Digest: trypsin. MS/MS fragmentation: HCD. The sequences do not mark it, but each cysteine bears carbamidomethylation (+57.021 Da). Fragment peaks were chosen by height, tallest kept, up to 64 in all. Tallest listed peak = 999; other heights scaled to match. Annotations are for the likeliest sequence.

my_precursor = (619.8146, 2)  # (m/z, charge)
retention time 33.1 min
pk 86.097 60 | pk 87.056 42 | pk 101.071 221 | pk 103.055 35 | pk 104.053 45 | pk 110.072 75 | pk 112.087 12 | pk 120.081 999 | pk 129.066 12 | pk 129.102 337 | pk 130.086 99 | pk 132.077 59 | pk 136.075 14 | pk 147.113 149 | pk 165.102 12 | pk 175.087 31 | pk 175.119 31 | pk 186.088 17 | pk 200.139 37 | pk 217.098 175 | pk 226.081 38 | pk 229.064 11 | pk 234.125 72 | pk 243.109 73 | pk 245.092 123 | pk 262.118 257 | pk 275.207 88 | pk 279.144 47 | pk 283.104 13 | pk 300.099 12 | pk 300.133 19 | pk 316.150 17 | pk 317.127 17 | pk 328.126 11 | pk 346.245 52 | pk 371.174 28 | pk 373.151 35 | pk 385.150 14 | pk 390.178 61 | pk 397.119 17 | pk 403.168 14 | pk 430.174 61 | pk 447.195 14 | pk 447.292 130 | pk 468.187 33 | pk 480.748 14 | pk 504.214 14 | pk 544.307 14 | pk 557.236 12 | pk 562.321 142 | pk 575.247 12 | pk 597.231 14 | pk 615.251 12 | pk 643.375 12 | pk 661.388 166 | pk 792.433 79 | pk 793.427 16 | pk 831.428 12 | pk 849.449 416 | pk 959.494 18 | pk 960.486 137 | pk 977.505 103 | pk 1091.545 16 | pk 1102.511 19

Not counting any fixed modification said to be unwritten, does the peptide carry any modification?
No modification to report.

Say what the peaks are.
y1 +K at 147.11, y2 +K at 275.21, y3 +A at 346.25, y4 +T at 447.29, y5 +D at 562.32, y6 +V at 661.39, y7 +M at 792.43, y8 +G at 849.45, y9 +Q at 977.51, y10 +N at 1091.55, b2 +FN at 262.12, b3 +Q at 390.18, b4 +G at 447.20, y1-H2O at 129.10, y1-NH3 at 130.09, y5-H2O at 544.31, y6-H2O at 643.38, y9-H2O at 959.49, y9-NH3 at 960.49, y9-NH3(2+) at 480.75, b2-NH3 at 245.09, b3-NH3 at 373.15, b4-NH3 at 430.17, a2 at 234.13, int(QG) at 186.09, int(AK) at 200.14, int(NQ) at 243.11, int(NQG) at 300.13, int(VDT) at 316.15, int(QGM) at 317.13, imm. N at 87.06, imm. Q at 101.07, imm. M at 104.05, imm. F at 120.08

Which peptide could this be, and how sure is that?
- FNQGMVDTAKK (secure, 99%)

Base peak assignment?
The ion at m/z 120.081 is imm. F, corresponding to the immonium ion of phenylalanine.

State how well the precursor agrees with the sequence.
That is an error of +1.7 ppm, since the calculated m/z is 619.8135.

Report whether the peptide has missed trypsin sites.
The sequence shows 1: after K10.

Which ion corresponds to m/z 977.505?
What appears at m/z 977.505 is y9, namely the last 9 residues (QGMVDTAKK), charge 1+.